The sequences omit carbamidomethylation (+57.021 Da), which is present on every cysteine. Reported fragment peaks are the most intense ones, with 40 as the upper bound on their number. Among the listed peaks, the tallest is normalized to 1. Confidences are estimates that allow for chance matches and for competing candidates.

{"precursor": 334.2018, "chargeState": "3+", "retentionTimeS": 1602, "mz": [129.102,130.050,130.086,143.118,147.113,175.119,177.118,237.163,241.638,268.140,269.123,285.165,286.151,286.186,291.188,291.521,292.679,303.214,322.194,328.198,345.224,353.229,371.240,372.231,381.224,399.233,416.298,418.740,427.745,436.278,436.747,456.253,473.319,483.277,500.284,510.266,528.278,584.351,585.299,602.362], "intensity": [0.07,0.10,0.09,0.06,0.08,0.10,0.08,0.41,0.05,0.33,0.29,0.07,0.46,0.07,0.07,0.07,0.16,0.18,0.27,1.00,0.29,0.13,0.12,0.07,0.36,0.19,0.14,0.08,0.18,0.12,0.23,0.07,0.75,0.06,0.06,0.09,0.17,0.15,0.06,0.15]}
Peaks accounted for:
147.113	y1+ +K
303.214	y2+ +R
416.298	y3+ +L
473.319	y4+ +G
237.163	y4++
602.362	y5+ +E
436.278	y7++ +RI
291.188	y7+++
286.151	b2+ +ER
399.233	b3+ +I
528.278	b4+ +E
585.299	b5+ +G
427.745	b7++ +LR
129.102	y1-H2O+
130.086	y1-NH3+
286.186	y2-NH3+
584.351	y5-H2O+
292.679	y5-H2O++
268.140	b2-H2O+
269.123	b2-NH3+
381.224	b3-H2O+
510.266	b4-H2O+
418.740	b7-H2O++
371.240	a3+
500.284	a4+
328.198	precursor-H2O+++
456.253	int RIEG
291.521	y7+++ isotope
Candidate: ERIEGLRK
Confidence in the match: 0.99
PTMs: none
Molecular formula: C42H77N15O13
Monoisotopic mass: 999.5825 Da
Precursor error: +1.0 ppm
Cleavages seen: 7 of 7
Source protein: Apelin receptor (APLNR, P35414)
Measured neutral mass: 999.584 Da
Order not shown by the fragments: none

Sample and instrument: This sample is of Homo sapiens origin. Proteins were subjected to digestion with trypsin. The data were collected using HCD fragmentation.